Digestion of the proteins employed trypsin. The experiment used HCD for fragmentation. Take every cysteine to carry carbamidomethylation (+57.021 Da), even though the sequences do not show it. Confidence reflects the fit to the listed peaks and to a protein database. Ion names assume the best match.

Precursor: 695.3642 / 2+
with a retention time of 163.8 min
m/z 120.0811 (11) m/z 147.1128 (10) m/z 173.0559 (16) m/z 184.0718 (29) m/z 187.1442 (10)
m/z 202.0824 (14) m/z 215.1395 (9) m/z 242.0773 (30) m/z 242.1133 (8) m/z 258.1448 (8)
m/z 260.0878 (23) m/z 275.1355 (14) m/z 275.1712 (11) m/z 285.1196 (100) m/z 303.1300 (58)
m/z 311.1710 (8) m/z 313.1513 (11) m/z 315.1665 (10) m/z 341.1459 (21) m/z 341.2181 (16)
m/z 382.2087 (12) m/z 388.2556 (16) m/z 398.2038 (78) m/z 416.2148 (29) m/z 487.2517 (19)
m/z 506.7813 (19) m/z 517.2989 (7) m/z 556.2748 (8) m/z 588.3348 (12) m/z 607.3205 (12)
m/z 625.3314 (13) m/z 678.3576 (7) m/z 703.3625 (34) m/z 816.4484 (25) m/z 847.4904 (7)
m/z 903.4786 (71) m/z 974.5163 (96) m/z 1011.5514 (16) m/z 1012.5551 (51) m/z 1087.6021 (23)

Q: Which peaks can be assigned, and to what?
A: 147.1128 -> y1, 275.1712 -> y2, 388.2556 -> y3, 517.2989 -> y4, 588.3348 -> y5, 703.3625 -> y6, 816.4484 -> y7, 903.4786 -> y8, 974.5163 -> y9, 1087.6021 -> y10, 202.0824 -> b2, 303.1300 -> b3, 416.2148 -> b4, 487.2517 -> b5, 258.1448 -> y2-NH3, 184.0718 -> b2-H2O, 285.1196 -> b3-H2O, 398.2038 -> b4-H2O, 556.2748 -> b6-H2O, 275.1355 -> a3, 187.1442 -> int TL-CO, 215.1395 -> int TL

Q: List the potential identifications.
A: [+43.0058]-SATLASIDAELQK, near certain, 99%